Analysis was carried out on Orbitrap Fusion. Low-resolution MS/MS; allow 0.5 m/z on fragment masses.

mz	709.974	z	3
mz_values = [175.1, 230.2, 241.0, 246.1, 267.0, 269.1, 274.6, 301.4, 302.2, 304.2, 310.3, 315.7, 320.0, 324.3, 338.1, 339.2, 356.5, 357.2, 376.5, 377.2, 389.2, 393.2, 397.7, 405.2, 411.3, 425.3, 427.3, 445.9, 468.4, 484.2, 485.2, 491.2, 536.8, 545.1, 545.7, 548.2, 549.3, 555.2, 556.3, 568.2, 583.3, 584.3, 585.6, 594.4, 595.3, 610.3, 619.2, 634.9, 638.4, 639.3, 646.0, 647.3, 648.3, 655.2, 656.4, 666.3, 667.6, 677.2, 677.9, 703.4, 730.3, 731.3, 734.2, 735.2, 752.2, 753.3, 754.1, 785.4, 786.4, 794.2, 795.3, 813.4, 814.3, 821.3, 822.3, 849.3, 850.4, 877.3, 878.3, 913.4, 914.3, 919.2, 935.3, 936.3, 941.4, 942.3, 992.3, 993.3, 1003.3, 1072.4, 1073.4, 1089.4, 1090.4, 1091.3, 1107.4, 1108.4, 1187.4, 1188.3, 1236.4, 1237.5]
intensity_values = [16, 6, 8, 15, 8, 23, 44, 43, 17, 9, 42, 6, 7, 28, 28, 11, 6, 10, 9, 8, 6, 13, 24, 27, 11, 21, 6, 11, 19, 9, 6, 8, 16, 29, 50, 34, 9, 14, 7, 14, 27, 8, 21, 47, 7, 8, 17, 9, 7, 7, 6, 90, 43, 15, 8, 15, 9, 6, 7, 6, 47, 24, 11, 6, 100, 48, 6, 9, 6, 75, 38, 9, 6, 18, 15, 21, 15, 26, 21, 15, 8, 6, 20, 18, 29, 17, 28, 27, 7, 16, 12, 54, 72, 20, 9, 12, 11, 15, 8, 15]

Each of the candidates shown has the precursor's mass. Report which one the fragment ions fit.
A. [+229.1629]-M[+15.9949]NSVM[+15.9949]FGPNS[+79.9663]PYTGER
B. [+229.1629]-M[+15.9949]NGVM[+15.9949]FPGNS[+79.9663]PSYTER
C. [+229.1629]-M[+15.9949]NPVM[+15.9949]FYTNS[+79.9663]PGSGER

Option B. Matches among the b and y ions: 6 for A, 19 for B and 6 for C.

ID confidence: secure, 99%
Assignments: y1 at 175.1; y2 at 304.2; y3 at 405.2; y8-98^2 at 468.4; b2 at 491.2; y9^2 at 545.7; b3 or b8^2 at 548.2; y4 at 568.2; y10^2 at 594.4; b4 at 647.3; b4 iso1 at 648.3; y5 at 655.2; y5 iso1 at 656.4; y6-18 at 734.2; y6-18 iso1 at 735.2; y6 at 752.2; y6 iso1 at 753.3; b5 at 794.2; b5 iso1 at 795.3; b13-98^2 at 813.4; y7-98 at 821.3; y7 at 919.2; y8-98 at 935.3; b6 at 941.4; b6 iso1 at 942.3; y9-98 at 992.3; y9-18 at 1072.4; y9-18 iso1 at 1073.4; y10-98 at 1089.4; y9 at 1090.4; y9 iso1 at 1091.3; y10 at 1187.4